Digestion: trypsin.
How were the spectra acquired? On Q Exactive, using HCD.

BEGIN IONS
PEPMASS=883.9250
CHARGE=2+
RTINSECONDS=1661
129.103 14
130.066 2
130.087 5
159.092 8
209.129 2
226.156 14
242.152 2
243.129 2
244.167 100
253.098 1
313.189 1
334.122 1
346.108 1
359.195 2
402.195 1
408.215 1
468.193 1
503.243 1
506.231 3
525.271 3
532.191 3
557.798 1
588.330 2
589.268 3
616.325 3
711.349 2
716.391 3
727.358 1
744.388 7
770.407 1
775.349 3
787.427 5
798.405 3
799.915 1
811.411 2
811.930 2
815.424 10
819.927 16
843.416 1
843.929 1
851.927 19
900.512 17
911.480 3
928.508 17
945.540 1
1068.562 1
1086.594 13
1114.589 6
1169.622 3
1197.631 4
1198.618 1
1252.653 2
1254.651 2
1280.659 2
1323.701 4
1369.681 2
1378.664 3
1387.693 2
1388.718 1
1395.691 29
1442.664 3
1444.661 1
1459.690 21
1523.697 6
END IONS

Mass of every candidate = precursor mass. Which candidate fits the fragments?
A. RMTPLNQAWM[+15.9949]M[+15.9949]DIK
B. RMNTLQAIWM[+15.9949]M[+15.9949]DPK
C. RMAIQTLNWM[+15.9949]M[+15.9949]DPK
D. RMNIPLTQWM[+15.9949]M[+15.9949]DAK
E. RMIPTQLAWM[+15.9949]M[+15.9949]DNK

B fits best. For the b and y ions, the match counts are 1 for A, 13 for B, 7 for C, 2 for D and 0 for E.

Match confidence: 99%
Peak annotations: 129.103 -> y1-H2O; 130.087 -> y1-NH3; 159.092 -> imm. W; 226.156 -> y2-H2O; 242.152 -> int(LQ); 244.167 -> y2; 313.189 -> int(LQA); 334.122 -> int(WM[+15.9949]); 359.195 -> y3; 402.195 -> b3; 408.215 -> b7++; 503.243 -> b4; 506.231 -> y4; 557.798 -> b9++; 588.330 -> a5; 589.268 -> y5-CH4SO; 616.325 -> b5; 716.391 -> a6; 727.358 -> b6-NH3; 744.388 -> b6; 775.349 -> y6-CH4SO; 787.427 -> a7; 798.405 -> b7-NH3; 815.424 -> b7; 851.927 -> parent-CH4SO++; 900.512 -> a8; 911.480 -> b8-NH3; 928.508 -> b8; 1086.594 -> a9; 1114.589 -> b9; 1197.631 -> b10-CH4SO; 1459.690 -> b12-CH4SO; 1523.697 -> b12